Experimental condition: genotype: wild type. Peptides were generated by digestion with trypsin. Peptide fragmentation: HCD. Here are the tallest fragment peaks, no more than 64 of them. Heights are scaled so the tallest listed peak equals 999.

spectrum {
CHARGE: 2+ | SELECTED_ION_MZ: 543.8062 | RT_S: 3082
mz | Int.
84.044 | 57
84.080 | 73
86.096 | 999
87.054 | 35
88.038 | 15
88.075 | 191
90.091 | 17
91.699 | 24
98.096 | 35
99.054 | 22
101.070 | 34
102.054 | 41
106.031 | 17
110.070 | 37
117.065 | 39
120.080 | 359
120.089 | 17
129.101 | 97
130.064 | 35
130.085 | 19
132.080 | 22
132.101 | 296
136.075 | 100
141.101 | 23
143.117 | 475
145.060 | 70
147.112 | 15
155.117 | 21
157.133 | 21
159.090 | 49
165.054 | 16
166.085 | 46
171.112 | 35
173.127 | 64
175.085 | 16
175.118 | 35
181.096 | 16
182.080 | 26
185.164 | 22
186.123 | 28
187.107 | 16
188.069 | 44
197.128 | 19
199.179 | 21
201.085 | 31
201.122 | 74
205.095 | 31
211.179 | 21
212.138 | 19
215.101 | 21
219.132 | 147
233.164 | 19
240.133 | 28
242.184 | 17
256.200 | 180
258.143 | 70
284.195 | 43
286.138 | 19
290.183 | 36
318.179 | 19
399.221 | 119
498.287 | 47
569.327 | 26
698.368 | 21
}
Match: (+57.02)-LLDVAELGSL
Estimated confidence: fairly high
Modified residues: carbamidomethylation on the N-terminus | Molecular formula: C48H83N11O17 | Monoisotopic mass: 1085.5968 Da | Share of listed intensity explained: 61% | Cleavages seen: 8 of 9 | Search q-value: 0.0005 | Order not fixed by the main ion series: L7-G8
What each peak is: 132.101 (y(1)), 219.132 (y(2)), 171.112 (b(1)), 284.195 (b(2)), 399.221 (b(3)), 498.287 (b(4)), 569.327 (b(5)), 698.368 (b(6)), 201.122 (y(2)-18), 258.143 (y(3)-18), 143.117 (a(1)), 256.200 (a(2)), 117.065 (GS-28 internal), 145.060 (GS internal), 187.107 (DV-28 internal), 201.085 (AE internal), 215.101 (DV internal), 286.138 (DVA internal), 84.044 (immonium E-18), 86.096 (immonium L/I), 88.038 (immonium D), 102.054 (immonium E)